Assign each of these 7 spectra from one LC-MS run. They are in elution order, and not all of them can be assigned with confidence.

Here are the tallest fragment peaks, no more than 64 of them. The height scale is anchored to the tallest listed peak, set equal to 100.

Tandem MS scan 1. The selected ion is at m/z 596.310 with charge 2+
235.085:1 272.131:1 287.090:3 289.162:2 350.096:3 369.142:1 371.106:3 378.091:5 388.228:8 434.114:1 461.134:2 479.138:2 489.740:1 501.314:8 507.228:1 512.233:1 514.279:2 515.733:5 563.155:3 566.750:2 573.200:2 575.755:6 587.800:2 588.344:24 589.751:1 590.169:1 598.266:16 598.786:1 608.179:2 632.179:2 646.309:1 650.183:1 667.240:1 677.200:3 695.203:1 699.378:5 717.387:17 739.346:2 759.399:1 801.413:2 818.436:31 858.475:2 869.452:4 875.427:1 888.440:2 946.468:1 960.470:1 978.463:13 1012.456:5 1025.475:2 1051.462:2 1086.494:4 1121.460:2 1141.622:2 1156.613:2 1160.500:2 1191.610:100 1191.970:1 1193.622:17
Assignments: 646.31 y6, 759.40 y7 +L, 888.44 y8 +E, 875.43 b7, 946.47 b8 +A, 587.80 parent-NH3++, 1191.61 parent
Best hit: FRELAEEAAR (0.90)
Explained intensity: 32%

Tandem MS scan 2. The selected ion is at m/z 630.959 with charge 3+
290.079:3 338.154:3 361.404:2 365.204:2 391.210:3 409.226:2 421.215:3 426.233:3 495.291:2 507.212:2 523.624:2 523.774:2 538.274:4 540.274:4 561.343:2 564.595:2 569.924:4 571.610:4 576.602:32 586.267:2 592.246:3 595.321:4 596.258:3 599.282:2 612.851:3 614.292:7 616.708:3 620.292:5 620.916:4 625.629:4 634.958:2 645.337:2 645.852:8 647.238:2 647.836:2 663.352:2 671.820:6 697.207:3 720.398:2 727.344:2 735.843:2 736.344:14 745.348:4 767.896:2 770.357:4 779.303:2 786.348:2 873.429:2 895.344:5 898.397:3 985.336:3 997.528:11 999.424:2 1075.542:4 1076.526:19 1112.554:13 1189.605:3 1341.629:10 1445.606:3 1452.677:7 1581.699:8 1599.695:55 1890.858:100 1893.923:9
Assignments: 997.53 y8, 1112.55 y9 +D, 614.29 y10++ +D, 1341.63 y11 +N, 735.84 y12++ +E, 1599.70 y13 +E, 421.22 b3 +YKE, 1452.68 y12-H2O, 1581.70 y13-H2O, 391.21 int SFR
Best hit: YKEENDDFASFRVDR (0.90)
Explained intensity: 27%

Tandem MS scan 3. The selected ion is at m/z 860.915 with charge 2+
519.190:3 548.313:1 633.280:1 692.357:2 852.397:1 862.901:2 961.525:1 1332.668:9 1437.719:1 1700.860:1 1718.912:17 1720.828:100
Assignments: 548.31 y4, 1332.67 y10, 852.40 parent-NH3++
Best hit: C[Carbamidomethyl]IDPIRC[Carbamidomethyl]EEPYLR (0.60)

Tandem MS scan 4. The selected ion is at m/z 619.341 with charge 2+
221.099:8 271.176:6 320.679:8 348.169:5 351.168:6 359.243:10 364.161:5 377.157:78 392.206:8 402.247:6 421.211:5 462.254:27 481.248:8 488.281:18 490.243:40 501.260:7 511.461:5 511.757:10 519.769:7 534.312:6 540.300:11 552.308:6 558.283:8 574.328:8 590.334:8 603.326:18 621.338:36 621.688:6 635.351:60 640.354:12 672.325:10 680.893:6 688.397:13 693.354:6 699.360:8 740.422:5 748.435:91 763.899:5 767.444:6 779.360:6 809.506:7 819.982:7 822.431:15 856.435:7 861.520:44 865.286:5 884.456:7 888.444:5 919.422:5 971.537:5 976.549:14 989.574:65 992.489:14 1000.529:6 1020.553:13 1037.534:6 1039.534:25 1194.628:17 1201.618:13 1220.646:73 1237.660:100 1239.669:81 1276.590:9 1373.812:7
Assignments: 359.24 y3 +AIR, 488.28 y4 +E, 635.35 y5 +F, 748.44 y6 +I, 861.52 y7 +I, 989.57 y8 +Q, 377.16 b3 +[Gln->pyro-Glu]-QHQ, 490.24 b4 +I, 603.33 b5 +I, 271.18 y2-NH3
Best hit: [Gln->pyro-Glu]-QHQIIFEAIR (0.90)
Explained intensity: 37%

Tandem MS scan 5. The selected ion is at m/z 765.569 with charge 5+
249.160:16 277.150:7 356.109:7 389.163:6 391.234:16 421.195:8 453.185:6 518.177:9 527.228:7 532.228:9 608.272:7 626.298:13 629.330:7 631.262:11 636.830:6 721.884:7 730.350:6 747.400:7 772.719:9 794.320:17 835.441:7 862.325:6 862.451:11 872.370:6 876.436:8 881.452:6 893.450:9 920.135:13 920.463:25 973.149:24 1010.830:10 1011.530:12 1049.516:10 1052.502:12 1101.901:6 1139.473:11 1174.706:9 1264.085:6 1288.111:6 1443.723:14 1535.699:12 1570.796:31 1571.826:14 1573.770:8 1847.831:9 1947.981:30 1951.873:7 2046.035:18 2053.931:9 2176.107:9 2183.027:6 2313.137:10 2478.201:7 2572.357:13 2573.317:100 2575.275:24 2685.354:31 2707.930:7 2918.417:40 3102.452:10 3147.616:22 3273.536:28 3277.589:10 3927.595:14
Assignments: 391.23 y3 +PFK, 862.45 y7, 1570.80 y14, 1947.98 y17 +YTI, 2176.11 y19 +EV, 2313.14 y20 +H, 973.15 y25+++, 1010.83 y26+++ +L, 277.15 b2 +IY, 794.32 b7, 747.40 y6-H2O, 249.16 a2, 527.23 int PYHE, 626.30 int PYHEV
Best hit: IYGSEEDLC[Carbamidomethyl]ALPYHEVYTIQGNSHGKPC[Carbamidomethyl]TIPFK (0.90)
Explained intensity: 24%

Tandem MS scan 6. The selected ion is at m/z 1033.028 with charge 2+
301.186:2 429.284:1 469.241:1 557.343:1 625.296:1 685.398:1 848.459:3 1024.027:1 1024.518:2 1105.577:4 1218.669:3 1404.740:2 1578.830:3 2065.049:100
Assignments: 301.19 y3 +PGK, 429.28 y4 +K, 557.34 y5 +Q, 685.40 y6 +Q, 848.46 y7 +Y, 1105.58 y9 +AW, 1218.67 y10 +L, 1404.74 y11 +W, 469.24 b5-H2O, 1024.03 parent-H2O++, 1024.52 parent-NH3++, 2065.05 parent
Best hit: ASQSISSWLAWYQQKPGK (0.99)
Explained intensity: 97%

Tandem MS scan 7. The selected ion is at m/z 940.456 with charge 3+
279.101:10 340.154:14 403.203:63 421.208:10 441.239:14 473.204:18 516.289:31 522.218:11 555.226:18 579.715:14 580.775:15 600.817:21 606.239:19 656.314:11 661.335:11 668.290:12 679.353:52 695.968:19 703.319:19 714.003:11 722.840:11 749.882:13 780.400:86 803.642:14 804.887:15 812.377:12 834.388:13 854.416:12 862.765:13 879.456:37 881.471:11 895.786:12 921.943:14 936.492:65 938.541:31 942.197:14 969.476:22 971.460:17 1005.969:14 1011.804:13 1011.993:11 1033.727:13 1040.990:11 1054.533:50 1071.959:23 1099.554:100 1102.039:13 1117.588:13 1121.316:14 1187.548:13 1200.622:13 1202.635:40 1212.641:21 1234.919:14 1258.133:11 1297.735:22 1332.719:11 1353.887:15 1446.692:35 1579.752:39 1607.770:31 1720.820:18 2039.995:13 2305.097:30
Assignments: 403.20 y3 +NNR, 516.29 y4 +I, 679.35 y5 +Y, 780.40 y6 +T, 936.49 y8 +GV, 1099.55 y9 +Y, 1212.64 y10 +I, 722.84 b13++, 1720.82 b15 +YI, 2040.00 b18 +YGV, 656.31 b12-H2O++, 421.21 int YGVT
Best hit: GLSHPFSIDVFEDYIYGVTYINNR (0.90)
Explained intensity: 34%

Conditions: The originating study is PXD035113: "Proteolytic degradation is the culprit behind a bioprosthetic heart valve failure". Taxonomy: Homo sapiens. Digested with trypsin. Measurements were performed with maXis as the instrument.